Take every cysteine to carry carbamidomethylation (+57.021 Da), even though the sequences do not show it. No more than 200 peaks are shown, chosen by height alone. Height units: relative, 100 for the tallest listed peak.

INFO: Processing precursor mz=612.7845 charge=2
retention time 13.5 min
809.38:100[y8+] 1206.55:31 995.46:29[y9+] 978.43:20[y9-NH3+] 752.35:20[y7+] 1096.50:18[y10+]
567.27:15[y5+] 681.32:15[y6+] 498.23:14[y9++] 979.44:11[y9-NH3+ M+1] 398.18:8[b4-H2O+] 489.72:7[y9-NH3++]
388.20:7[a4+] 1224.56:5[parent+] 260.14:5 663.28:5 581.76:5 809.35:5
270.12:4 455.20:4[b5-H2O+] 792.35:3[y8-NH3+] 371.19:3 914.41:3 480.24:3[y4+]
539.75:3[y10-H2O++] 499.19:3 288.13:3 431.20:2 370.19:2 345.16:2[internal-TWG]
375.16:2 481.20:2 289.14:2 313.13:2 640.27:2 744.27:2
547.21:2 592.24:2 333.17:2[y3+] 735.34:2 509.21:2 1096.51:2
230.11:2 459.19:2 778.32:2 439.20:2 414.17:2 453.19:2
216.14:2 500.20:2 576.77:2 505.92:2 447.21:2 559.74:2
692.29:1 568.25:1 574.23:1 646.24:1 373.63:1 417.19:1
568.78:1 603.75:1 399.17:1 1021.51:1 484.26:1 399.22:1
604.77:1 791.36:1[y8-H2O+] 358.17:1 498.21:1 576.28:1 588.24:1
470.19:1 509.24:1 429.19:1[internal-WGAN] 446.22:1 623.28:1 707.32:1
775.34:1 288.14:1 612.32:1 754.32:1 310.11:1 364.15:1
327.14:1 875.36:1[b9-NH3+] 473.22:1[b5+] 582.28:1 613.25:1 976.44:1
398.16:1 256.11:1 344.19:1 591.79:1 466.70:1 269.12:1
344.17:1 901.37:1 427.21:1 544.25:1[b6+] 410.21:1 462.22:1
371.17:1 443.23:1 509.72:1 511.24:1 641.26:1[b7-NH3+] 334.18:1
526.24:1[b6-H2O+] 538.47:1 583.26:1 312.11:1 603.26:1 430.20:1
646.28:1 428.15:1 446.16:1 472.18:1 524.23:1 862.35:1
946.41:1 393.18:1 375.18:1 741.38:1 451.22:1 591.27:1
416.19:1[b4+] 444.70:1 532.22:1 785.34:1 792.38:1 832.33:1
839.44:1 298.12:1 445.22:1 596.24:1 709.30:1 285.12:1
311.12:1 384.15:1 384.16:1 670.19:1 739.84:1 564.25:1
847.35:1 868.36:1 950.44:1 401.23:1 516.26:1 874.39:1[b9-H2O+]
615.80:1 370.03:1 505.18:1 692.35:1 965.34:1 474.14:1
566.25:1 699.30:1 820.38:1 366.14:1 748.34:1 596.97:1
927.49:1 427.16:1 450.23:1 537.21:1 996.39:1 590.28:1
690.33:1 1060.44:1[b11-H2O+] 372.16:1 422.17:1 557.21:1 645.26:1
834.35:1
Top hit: GATWGANSFDAK [secure, 99%]
PTMs: none; Elemental formula: C54H77N15O18; Theoretical neutral mass: 1223.5571 Da; Error: -2.2 ppm; Intensity explained: 57%; Bonds covered: 8 of 11; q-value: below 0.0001; Order not fixed by the main ion series: G1-A2, D10-K12

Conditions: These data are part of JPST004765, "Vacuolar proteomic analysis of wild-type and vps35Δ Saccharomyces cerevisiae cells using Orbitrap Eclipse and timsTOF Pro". Taxonomy: Saccharomyces cerevisiae. Recorded for this sample: strain: BY4741; material: isolated vacuoles; genotype: wild type; time: stationary phase. Digestion of the proteins employed trypsin.